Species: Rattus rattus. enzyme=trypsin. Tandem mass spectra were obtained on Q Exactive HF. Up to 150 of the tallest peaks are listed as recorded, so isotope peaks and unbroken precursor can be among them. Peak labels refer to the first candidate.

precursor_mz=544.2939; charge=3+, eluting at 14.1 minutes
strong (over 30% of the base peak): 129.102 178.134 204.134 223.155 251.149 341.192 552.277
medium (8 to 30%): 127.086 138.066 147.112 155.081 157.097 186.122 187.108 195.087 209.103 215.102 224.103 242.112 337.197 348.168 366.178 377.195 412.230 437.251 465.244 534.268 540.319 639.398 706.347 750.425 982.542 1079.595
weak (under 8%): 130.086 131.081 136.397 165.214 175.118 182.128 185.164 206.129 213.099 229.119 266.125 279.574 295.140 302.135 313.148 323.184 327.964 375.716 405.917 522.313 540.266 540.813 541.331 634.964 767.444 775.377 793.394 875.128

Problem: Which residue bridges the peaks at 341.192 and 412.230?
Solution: The observed gap, 71.038, agrees with the residue mass of alanine (A), 71.037.

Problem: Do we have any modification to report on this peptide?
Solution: No modification to report.

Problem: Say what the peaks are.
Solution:
y1 +K	147.11
y2 +G	204.13
y3 +H	341.19
y4 +A	412.23
y5 +K	540.32
y6 +V	639.40
y7 +Q	767.44
y10 +GSA	982.54
y11 +P	1079.60
b2 +HI	251.15
b3 +D	366.18
b4 +V	465.24
b5 +S	552.28
b7 +PG	706.35
b8 +S	793.39
y1-H2O	129.10
y1-NH3	130.09
y2-H2O	186.12
y2-NH3	187.11
y3-H2O	323.18
y7-NH3	750.43
y7-NH3++	375.72
b3-H2O	348.17
b5-H2O	534.27
b8-H2O	775.38
a2	223.16
a4	437.25
int(PG-CO)	127.09
int(PG)	155.08
int(HG)	195.09
int(AH)	209.10
int(DV)	215.10
int(SPG-H2O)	224.10
int(ID)	229.12
int(SPG)	242.11
int(AHG)	266.13
int(DVS)	302.14
int(PGSA)	313.15
int(KAH)	337.20

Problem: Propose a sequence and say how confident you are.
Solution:
1. HIDVSPGSAQVKAHGK (99%)

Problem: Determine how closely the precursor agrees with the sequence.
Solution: From the calculated m/z, 544.2935, an error of +0.7 ppm follows.